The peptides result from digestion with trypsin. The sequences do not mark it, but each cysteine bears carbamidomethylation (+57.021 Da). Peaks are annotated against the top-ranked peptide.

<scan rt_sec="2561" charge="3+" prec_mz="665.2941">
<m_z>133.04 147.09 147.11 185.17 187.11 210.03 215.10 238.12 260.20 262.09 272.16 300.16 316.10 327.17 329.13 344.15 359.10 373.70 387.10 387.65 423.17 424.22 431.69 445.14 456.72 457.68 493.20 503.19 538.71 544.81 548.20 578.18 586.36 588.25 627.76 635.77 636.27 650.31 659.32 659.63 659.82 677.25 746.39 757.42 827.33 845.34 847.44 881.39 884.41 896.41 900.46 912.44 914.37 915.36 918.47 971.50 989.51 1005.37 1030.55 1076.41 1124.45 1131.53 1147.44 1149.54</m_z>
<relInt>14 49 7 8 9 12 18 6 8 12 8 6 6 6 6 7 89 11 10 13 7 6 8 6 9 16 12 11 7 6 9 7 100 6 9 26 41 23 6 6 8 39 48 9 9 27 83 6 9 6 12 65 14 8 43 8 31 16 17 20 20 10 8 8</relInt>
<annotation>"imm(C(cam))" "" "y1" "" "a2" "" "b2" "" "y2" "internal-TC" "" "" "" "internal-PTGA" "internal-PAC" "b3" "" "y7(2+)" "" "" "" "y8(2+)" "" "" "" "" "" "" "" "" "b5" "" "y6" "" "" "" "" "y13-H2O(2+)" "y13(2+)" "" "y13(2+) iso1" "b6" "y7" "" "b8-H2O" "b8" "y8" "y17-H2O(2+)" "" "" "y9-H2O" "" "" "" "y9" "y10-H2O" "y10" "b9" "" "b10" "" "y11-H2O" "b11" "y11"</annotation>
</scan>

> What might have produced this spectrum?
VDEGM[Oxidation]EPACAATCPTGAIK (99%)

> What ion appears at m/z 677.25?
The identity of the m/z 677.25 peak is b6: the first 6 residues (VDEGME), charge 1+.